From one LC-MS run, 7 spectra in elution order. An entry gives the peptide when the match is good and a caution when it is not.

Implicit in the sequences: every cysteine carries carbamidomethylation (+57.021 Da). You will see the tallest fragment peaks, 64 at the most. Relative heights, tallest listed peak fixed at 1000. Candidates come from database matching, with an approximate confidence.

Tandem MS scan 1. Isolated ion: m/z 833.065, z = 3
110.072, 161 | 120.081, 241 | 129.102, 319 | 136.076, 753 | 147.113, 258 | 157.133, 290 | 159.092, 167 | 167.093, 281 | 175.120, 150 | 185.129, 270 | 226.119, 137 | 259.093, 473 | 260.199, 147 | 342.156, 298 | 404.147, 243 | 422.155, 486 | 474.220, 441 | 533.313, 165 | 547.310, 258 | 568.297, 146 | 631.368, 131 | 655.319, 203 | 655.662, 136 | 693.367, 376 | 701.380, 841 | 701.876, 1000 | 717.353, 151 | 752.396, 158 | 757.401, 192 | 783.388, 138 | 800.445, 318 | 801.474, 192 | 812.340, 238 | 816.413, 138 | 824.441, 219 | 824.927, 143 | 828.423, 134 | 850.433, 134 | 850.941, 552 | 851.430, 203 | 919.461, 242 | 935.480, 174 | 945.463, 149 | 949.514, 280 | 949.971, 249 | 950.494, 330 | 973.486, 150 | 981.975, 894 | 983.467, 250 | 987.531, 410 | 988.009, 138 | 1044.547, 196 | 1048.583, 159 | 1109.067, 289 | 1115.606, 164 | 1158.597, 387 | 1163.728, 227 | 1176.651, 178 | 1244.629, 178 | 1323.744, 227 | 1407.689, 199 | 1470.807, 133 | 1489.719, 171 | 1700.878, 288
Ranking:
* EEYLPATQGLGM(ox)FVEVKDPDDK, 90%
Identified fragments:
110.072, 161 = unknown | 120.081, 241 = imm F | 129.102, 319 = y1-H2O | 136.076, 753 = imm Y | 147.113, 258 = y1 | 157.133, 290 = unknown | 159.092, 167 = unknown | 167.093, 281 = unknown | 175.120, 150 = unknown | 185.129, 270 = unknown | 226.119, 137 = unknown | 259.093, 473 = b2 | 260.199, 147 = unknown | 342.156, 298 = unknown | 404.147, 243 = b3-H2O | 422.155, 486 = b3 | 474.220, 441 = y4 | 533.313, 165 = unknown | 547.310, 258 = unknown | 568.297, 146 = unknown | 631.368, 131 = unknown | 655.319, 203 = unknown | 655.662, 136 = unknown | 693.367, 376 = unknown | 701.380, 841 = unknown | 701.876, 1000 = unknown | 717.353, 151 = y6 | 752.396, 158 = unknown | 757.401, 192 = unknown | 783.388, 138 = y14++ | 800.445, 318 = unknown | 801.474, 192 = unknown | 812.340, 238 = unknown | 816.413, 138 = y7 | 824.441, 219 = unknown | 824.927, 143 = unknown | 828.423, 134 = unknown | 850.433, 134 = unknown | 850.941, 552 = unknown | 851.430, 203 = unknown | 919.461, 242 = unknown | 935.480, 174 = unknown | 945.463, 149 = y8 | 949.514, 280 = unknown | 949.971, 249 = unknown | 950.494, 330 = unknown | 973.486, 150 = unknown | 981.975, 894 = y18++ | 983.467, 250 = unknown | 987.531, 410 = unknown | 988.009, 138 = unknown | 1044.547, 196 = unknown | 1048.583, 159 = unknown | 1109.067, 289 = unknown | 1115.606, 164 = unknown | 1158.597, 387 = unknown | 1163.728, 227 = unknown | 1176.651, 178 = unknown | 1244.629, 178 = unknown | 1323.744, 227 = unknown | 1407.689, 199 = unknown | 1470.807, 133 = unknown | 1489.719, 171 = unknown | 1700.878, 288 = unknown

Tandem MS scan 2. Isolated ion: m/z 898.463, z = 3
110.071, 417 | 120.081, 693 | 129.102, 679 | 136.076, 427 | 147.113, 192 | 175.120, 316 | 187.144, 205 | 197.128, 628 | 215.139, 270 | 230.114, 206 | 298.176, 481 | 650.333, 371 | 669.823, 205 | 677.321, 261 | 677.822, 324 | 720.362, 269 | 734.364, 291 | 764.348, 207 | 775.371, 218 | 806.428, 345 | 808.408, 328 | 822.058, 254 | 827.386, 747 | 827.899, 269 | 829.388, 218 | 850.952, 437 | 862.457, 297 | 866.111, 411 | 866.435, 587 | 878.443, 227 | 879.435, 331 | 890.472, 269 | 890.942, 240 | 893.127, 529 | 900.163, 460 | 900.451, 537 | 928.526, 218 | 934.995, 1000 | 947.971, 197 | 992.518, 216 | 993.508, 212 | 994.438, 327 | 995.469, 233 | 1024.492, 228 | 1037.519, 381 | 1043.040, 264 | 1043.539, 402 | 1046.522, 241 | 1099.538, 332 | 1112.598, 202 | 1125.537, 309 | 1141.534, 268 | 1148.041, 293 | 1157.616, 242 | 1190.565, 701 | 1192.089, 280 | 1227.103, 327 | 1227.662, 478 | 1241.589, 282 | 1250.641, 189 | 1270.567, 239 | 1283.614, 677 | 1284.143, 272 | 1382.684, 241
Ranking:
* KLEGDSTELHDQIADLQAQIAELR, 60%
Identified fragments:
110.071, 417 = imm H | 120.081, 693 = unknown | 129.102, 679 = unknown | 136.076, 427 = unknown | 147.113, 192 = unknown | 175.120, 316 = y1 | 187.144, 205 = unknown | 197.128, 628 = unknown | 215.139, 270 = unknown | 230.114, 206 = unknown | 298.176, 481 = unknown | 650.333, 371 = unknown | 669.823, 205 = unknown | 677.321, 261 = b12++ | 677.822, 324 = b12++ iso1 | 720.362, 269 = unknown | 734.364, 291 = unknown | 764.348, 207 = unknown | 775.371, 218 = unknown | 806.428, 345 = unknown | 808.408, 328 = unknown | 822.058, 254 = unknown | 827.386, 747 = unknown | 827.899, 269 = unknown | 829.388, 218 = unknown | 850.952, 437 = unknown | 862.457, 297 = unknown | 866.111, 411 = unknown | 866.435, 587 = unknown | 878.443, 227 = unknown | 879.435, 331 = unknown | 890.472, 269 = unknown | 890.942, 240 = unknown | 893.127, 529 = unknown | 900.163, 460 = unknown | 900.451, 537 = unknown | 928.526, 218 = y8 | 934.995, 1000 = unknown | 947.971, 197 = unknown | 992.518, 216 = unknown | 993.508, 212 = unknown | 994.438, 327 = unknown | 995.469, 233 = unknown | 1024.492, 228 = unknown | 1037.519, 381 = unknown | 1043.040, 264 = unknown | 1043.539, 402 = unknown | 1046.522, 241 = unknown | 1099.538, 332 = unknown | 1112.598, 202 = unknown | 1125.537, 309 = unknown | 1141.534, 268 = unknown | 1148.041, 293 = unknown | 1157.616, 242 = unknown | 1190.565, 701 = unknown | 1192.089, 280 = unknown | 1227.103, 327 = unknown | 1227.662, 478 = y11 | 1241.589, 282 = unknown | 1250.641, 189 = unknown | 1270.567, 239 = unknown | 1283.614, 677 = unknown | 1284.143, 272 = unknown | 1382.684, 241 = unknown

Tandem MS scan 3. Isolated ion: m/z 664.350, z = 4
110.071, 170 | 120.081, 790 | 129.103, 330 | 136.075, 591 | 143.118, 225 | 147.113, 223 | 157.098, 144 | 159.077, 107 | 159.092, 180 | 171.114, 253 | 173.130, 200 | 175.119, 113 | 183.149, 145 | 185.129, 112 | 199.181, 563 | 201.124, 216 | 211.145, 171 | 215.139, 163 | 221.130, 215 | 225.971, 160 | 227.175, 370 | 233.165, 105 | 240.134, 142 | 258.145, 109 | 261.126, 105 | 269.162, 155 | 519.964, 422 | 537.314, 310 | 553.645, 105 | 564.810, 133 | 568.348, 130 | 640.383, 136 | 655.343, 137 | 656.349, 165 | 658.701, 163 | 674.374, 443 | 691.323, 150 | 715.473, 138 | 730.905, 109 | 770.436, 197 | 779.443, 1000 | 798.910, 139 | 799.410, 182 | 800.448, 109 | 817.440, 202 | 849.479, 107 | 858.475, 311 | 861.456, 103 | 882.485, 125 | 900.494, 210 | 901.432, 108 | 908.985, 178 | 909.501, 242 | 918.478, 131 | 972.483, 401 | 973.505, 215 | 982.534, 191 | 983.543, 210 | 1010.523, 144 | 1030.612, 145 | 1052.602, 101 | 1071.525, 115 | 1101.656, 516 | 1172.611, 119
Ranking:
* VAMEM(ox)LFTGTPISAHDALLHGLVSK, 45%
* VAM(ox)EMLFTGTPISAHDALLHGLVSK, 45%
Too few site-determining ions to place the modification firmly.
Identified fragments, taking the likeliest candidate:
110.071, 170 = imm H | 120.081, 790 = imm F | 129.103, 330 = y1-H2O | 136.075, 591 = unknown | 143.118, 225 = a2 | 147.113, 223 = y1 | 157.098, 144 = unknown | 159.077, 107 = unknown | 159.092, 180 = unknown | 171.114, 253 = b2 | 173.130, 200 = unknown | 175.119, 113 = unknown | 183.149, 145 = unknown | 185.129, 112 = unknown | 199.181, 563 = unknown | 201.124, 216 = unknown | 211.145, 171 = unknown | 215.139, 163 = y4-NH3++ | 221.130, 215 = unknown | 225.971, 160 = unknown | 227.175, 370 = unknown | 233.165, 105 = unknown | 240.134, 142 = unknown | 258.145, 109 = unknown | 261.126, 105 = unknown | 269.162, 155 = unknown | 519.964, 422 = y15+++ | 537.314, 310 = unknown | 553.645, 105 = y16+++ | 564.810, 133 = unknown | 568.348, 130 = unknown | 640.383, 136 = y6 | 655.343, 137 = unknown | 656.349, 165 = unknown | 658.701, 163 = unknown | 674.374, 443 = y13++ | 691.323, 150 = b6 | 715.473, 138 = unknown | 730.905, 109 = y14++ | 770.436, 197 = y15-H2O++ | 779.443, 1000 = y15++ | 798.910, 139 = unknown | 799.410, 182 = unknown | 800.448, 109 = unknown | 817.440, 202 = unknown | 849.479, 107 = y17-H2O++ | 858.475, 311 = y17++ | 861.456, 103 = unknown | 882.485, 125 = unknown | 900.494, 210 = y18-NH3++ | 901.432, 108 = unknown | 908.985, 178 = y18++ | 909.501, 242 = unknown | 918.478, 131 = unknown | 972.483, 401 = unknown | 973.505, 215 = unknown | 982.534, 191 = y19++ | 983.543, 210 = unknown | 1010.523, 144 = unknown | 1030.612, 145 = unknown | 1052.602, 101 = y10 | 1071.525, 115 = unknown | 1101.656, 516 = unknown | 1172.611, 119 = unknown

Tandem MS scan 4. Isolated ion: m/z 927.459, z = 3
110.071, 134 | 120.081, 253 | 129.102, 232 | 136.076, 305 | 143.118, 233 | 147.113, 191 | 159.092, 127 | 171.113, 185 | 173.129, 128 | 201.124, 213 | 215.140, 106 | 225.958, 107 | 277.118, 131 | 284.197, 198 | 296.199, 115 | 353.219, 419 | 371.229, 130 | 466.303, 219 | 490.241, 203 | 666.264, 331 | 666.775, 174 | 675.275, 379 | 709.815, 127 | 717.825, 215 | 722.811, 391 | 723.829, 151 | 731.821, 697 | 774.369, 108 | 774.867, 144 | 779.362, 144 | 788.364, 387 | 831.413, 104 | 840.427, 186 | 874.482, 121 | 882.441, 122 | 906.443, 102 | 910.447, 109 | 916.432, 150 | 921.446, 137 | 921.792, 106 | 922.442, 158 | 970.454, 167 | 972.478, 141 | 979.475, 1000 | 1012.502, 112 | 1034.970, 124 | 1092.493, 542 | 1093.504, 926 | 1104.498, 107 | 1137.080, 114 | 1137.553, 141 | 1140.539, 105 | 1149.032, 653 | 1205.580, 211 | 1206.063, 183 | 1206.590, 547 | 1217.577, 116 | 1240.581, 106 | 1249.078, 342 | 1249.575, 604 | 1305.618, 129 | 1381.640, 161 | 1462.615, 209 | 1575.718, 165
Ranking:
* GIISILDEECLRPGETCDVSFLEK, 90%
Identified fragments:
110.071, 134 = unknown | 120.081, 253 = imm F | 129.102, 232 = y1-H2O | 136.076, 305 = unknown | 143.118, 233 = a2 | 147.113, 191 = y1 | 159.092, 127 = unknown | 171.113, 185 = b2 | 173.129, 128 = unknown | 201.124, 213 = unknown | 215.140, 106 = unknown | 225.958, 107 = unknown | 277.118, 131 = unknown | 284.197, 198 = b3 | 296.199, 115 = unknown | 353.219, 419 = b4-H2O | 371.229, 130 = b4 | 466.303, 219 = b5-H2O | 490.241, 203 = y8-H2O++ | 666.264, 331 = unknown | 666.775, 174 = unknown | 675.275, 379 = unknown | 709.815, 127 = unknown | 717.825, 215 = unknown | 722.811, 391 = unknown | 723.829, 151 = unknown | 731.821, 697 = unknown | 774.369, 108 = unknown | 774.867, 144 = unknown | 779.362, 144 = unknown | 788.364, 387 = unknown | 831.413, 104 = unknown | 840.427, 186 = unknown | 874.482, 121 = unknown | 882.441, 122 = unknown | 906.443, 102 = unknown | 910.447, 109 = unknown | 916.432, 150 = unknown | 921.446, 137 = p-H2O+++ | 921.792, 106 = p-NH3+++ | 922.442, 158 = unknown | 970.454, 167 = y16++ | 972.478, 141 = b17++ | 979.475, 1000 = y8-H2O | 1012.502, 112 = unknown | 1034.970, 124 = y17++ | 1092.493, 542 = y18++ | 1093.504, 926 = unknown | 1104.498, 107 = unknown | 1137.080, 114 = unknown | 1137.553, 141 = unknown | 1140.539, 105 = unknown | 1149.032, 653 = y19++ | 1205.580, 211 = y20++ | 1206.063, 183 = unknown | 1206.590, 547 = unknown | 1217.577, 116 = unknown | 1240.581, 106 = y21-NH3++ | 1249.078, 342 = y21++ | 1249.575, 604 = y21++ iso1 | 1305.618, 129 = y22++ | 1381.640, 161 = y12 | 1462.615, 209 = unknown | 1575.718, 165 = unknown

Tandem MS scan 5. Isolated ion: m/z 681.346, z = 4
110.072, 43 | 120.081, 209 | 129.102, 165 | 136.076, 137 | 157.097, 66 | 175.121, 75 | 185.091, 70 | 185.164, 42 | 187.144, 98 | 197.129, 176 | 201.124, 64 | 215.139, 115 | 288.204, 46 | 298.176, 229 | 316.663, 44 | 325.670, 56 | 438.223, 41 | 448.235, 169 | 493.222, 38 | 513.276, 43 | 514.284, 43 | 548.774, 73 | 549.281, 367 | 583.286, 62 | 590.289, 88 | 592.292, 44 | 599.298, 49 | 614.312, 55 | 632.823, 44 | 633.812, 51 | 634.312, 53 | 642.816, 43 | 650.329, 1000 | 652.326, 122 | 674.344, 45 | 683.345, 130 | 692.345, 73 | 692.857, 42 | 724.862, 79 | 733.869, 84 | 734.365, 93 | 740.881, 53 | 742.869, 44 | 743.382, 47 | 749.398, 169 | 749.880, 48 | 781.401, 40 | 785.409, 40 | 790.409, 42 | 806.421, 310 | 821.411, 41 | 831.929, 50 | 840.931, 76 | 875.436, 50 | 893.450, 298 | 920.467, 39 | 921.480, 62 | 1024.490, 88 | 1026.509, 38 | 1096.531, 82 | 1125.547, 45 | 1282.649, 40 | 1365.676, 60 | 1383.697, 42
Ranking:
* LTTPSYGDLNHLVSVTMSGVTTCLR, 99%
Identified fragments:
110.072, 43 = imm H | 120.081, 209 = unknown | 129.102, 165 = internal GV-CO | 136.076, 137 = imm Y | 157.097, 66 = internal GV | 175.121, 75 = y1 | 185.091, 70 = internal PS | 185.164, 42 = unknown | 187.144, 98 = a2 | 197.129, 176 = b2-H2O | 201.124, 64 = internal VT | 215.139, 115 = b2 | 288.204, 46 = y2 | 298.176, 229 = b3-H2O | 316.663, 44 = y5-H2O++ | 325.670, 56 = y5++ | 438.223, 41 = y8-H2O++ | 448.235, 169 = y3 | 493.222, 38 = unknown | 513.276, 43 = unknown | 514.284, 43 = unknown | 548.774, 73 = unknown | 549.281, 367 = y4 | 583.286, 62 = unknown | 590.289, 88 = unknown | 592.292, 44 = unknown | 599.298, 49 = unknown | 614.312, 55 = unknown | 632.823, 44 = unknown | 633.812, 51 = unknown | 634.312, 53 = unknown | 642.816, 43 = unknown | 650.329, 1000 = y5 | 652.326, 122 = unknown | 674.344, 45 = unknown | 683.345, 130 = unknown | 692.345, 73 = unknown | 692.857, 42 = unknown | 724.862, 79 = unknown | 733.869, 84 = unknown | 734.365, 93 = unknown | 740.881, 53 = b14-H2O++ | 742.869, 44 = unknown | 743.382, 47 = unknown | 749.398, 169 = y6 | 749.880, 48 = b14++ | 781.401, 40 = unknown | 785.409, 40 = unknown | 790.409, 42 = b15-H2O++ | 806.421, 310 = y7 | 821.411, 41 = unknown | 831.929, 50 = unknown | 840.931, 76 = b16-H2O++ | 875.436, 50 = y8-H2O | 893.450, 298 = y8 | 920.467, 39 = unknown | 921.480, 62 = unknown | 1024.490, 88 = y9 | 1026.509, 38 = unknown | 1096.531, 82 = unknown | 1125.547, 45 = y10 | 1282.649, 40 = unknown | 1365.676, 60 = unknown | 1383.697, 42 = unknown

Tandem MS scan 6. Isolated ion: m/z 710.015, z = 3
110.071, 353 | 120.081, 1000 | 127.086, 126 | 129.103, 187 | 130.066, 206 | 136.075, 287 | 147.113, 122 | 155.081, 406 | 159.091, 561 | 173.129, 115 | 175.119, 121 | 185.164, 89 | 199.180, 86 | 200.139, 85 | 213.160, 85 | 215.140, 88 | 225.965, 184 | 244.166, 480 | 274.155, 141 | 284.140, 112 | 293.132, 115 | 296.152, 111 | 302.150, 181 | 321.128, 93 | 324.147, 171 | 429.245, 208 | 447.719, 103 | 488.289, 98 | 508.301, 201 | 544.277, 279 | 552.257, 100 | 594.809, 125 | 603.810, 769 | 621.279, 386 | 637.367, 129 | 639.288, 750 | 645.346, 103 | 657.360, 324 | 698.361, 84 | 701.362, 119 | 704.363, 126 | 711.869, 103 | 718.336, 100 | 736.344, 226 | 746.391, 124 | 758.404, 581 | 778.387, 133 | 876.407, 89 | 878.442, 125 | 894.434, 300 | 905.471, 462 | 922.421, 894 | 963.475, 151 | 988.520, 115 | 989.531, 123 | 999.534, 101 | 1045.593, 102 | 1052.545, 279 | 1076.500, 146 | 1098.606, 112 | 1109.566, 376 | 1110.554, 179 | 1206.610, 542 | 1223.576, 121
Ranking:
* HWLDSPWPGFFTLDGQPK, 99%
Identified fragments:
110.071, 353 = imm H | 120.081, 1000 = imm F | 127.086, 126 = internal PG-CO | 129.103, 187 = y1-H2O | 130.066, 206 = unknown | 136.075, 287 = unknown | 147.113, 122 = y1 | 155.081, 406 = internal PG | 159.091, 561 = imm W | 173.129, 115 = unknown | 175.119, 121 = unknown | 185.164, 89 = unknown | 199.180, 86 = unknown | 200.139, 85 = unknown | 213.160, 85 = unknown | 215.140, 88 = internal TL | 225.965, 184 = unknown | 244.166, 480 = y2 | 274.155, 141 = unknown | 284.140, 112 = internal PW | 293.132, 115 = unknown | 296.152, 111 = a2 | 302.150, 181 = internal PGF | 321.128, 93 = unknown | 324.147, 171 = b2 | 429.245, 208 = y4 | 447.719, 103 = unknown | 488.289, 98 = unknown | 508.301, 201 = unknown | 544.277, 279 = y5 | 552.257, 100 = b4 | 594.809, 125 = y11-H2O++ | 603.810, 769 = y11++ | 621.279, 386 = b5-H2O | 637.367, 129 = unknown | 639.288, 750 = b5 | 645.346, 103 = unknown | 657.360, 324 = y6 | 698.361, 84 = unknown | 701.362, 119 = unknown | 704.363, 126 = unknown | 711.869, 103 = unknown | 718.336, 100 = b6-H2O | 736.344, 226 = b6 | 746.391, 124 = unknown | 758.404, 581 = y7 | 778.387, 133 = unknown | 876.407, 89 = unknown | 878.442, 125 = unknown | 894.434, 300 = y16-NH3++ | 905.471, 462 = y8 | 922.421, 894 = b7 | 963.475, 151 = unknown | 988.520, 115 = unknown | 989.531, 123 = unknown | 999.534, 101 = unknown | 1045.593, 102 = unknown | 1052.545, 279 = y9 | 1076.500, 146 = b9 | 1098.606, 112 = unknown | 1109.566, 376 = y10 | 1110.554, 179 = unknown | 1206.610, 542 = y11 | 1223.576, 121 = b10

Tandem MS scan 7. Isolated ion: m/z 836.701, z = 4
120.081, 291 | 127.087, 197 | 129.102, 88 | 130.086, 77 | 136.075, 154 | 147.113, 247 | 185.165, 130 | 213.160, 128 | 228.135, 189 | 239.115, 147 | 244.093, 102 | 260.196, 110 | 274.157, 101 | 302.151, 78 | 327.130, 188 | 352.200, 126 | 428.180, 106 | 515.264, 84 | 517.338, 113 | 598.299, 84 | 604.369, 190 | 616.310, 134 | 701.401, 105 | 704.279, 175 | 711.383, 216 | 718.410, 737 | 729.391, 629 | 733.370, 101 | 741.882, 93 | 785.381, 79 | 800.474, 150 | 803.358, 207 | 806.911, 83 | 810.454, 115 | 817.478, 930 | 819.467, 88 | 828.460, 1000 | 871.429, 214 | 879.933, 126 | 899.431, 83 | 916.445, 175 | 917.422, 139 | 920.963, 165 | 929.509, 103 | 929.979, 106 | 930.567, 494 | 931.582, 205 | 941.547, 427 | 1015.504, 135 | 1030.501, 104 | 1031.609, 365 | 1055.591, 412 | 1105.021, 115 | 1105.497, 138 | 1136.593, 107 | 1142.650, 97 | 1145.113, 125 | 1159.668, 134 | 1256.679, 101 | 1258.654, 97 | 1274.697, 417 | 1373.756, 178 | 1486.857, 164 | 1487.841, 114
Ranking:
* THLYTLVLNPDNTFEVLVDQTLVNSGSLLK, 99%
Identified fragments:
120.081, 291 = imm F | 127.087, 197 = unknown | 129.102, 88 = y1-H2O | 130.086, 77 = y1-NH3 | 136.075, 154 = imm Y | 147.113, 247 = y1 | 185.165, 130 = internal LV-CO | 213.160, 128 = internal LV | 228.135, 189 = internal LN | 239.115, 147 = b2 | 244.093, 102 = internal DQ | 260.196, 110 = y2 | 274.157, 101 = unknown | 302.151, 78 = unknown | 327.130, 188 = internal NPD | 352.200, 126 = b3 | 428.180, 106 = internal PDNT | 515.264, 84 = b4 | 517.338, 113 = y5 | 598.299, 84 = b5-H2O | 604.369, 190 = y6 | 616.310, 134 = b5 | 701.401, 105 = a6 | 704.279, 175 = unknown | 711.383, 216 = b6-H2O | 718.410, 737 = y7 | 729.391, 629 = b6 | 733.370, 101 = b13-NH3++ | 741.882, 93 = b13++ | 785.381, 79 = unknown | 800.474, 150 = unknown | 803.358, 207 = unknown | 806.911, 83 = b14-NH3++ | 810.454, 115 = b7-H2O | 817.478, 930 = y8 | 819.467, 88 = unknown | 828.460, 1000 = b7 | 871.429, 214 = b15-NH3++ | 879.933, 126 = b15++ | 899.431, 83 = unknown | 916.445, 175 = unknown | 917.422, 139 = unknown | 920.963, 165 = b16-NH3++ | 929.509, 103 = unknown | 929.979, 106 = unknown | 930.567, 494 = y9 | 931.582, 205 = unknown | 941.547, 427 = b8 | 1015.504, 135 = unknown | 1030.501, 104 = unknown | 1031.609, 365 = y10 | 1055.591, 412 = b9 | 1105.021, 115 = unknown | 1105.497, 138 = unknown | 1136.593, 107 = y21-NH3++ | 1142.650, 97 = y11-NH3 | 1145.113, 125 = y21++ | 1159.668, 134 = y11 | 1256.679, 101 = y12-H2O | 1258.654, 97 = y23++ | 1274.697, 417 = y12 | 1373.756, 178 = y13 | 1486.857, 164 = y14 | 1487.841, 114 = unknown

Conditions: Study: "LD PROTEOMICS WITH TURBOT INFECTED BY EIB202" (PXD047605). Sample species: Scophthalmus maximus. Recorded for this sample: material: liver lipid droplets; time: 48 hours post-injection; treatment: PBS injection (control). The proteins underwent trypsin digestion. Acquisition details: instrument Q Exactive HF, fragmentation HCD.